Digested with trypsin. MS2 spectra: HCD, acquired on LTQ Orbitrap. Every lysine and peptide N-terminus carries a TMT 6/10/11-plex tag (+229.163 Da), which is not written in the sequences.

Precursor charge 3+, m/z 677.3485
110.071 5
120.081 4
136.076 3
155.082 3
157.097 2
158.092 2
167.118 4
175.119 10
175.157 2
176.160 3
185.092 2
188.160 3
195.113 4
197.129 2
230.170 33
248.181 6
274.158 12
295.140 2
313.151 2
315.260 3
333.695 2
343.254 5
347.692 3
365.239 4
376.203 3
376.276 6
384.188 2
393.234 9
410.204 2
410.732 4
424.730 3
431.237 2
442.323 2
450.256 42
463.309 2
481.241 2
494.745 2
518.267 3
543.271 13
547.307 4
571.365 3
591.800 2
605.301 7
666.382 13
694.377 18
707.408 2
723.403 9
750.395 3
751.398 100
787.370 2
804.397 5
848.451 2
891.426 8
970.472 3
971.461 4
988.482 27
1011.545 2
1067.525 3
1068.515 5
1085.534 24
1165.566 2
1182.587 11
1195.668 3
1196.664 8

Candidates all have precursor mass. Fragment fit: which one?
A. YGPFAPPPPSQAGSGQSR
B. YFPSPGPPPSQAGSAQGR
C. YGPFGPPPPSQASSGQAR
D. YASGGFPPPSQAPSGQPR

The answer is C.

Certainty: 99%
Ion assignments:
Imm-F: 120.081
Imm-Y: 136.076
int GP: 155.082
int PS-CO: 157.097
y1-NH3: 158.092
int PP-CO: 167.118
y1: 175.119
int PS: 185.092
int PP: 195.113
whole tag: 230.170
int PSQ-H2O: 295.140
int PSQ: 313.151
a1: 365.239
int PSQA: 384.188
b1: 393.234
int PPSQ: 410.204
y4: 431.237
b2: 450.256
int PPSQA: 481.241
y10++: 494.745
y5: 518.267
y11++: 543.271
b3: 547.307
y12++: 591.800
y6: 605.301
a4: 666.382
b4: 694.377
a5: 723.403
b5: 751.398
y8-NH3: 787.370
y8: 804.397
b6: 848.451
y9: 891.426
y10-H2O: 970.472
y10-NH3: 971.461
y10: 988.482
y11-H2O: 1067.525
y11-NH3: 1068.515
y11: 1085.534
y12-NH3: 1165.566
y12: 1182.587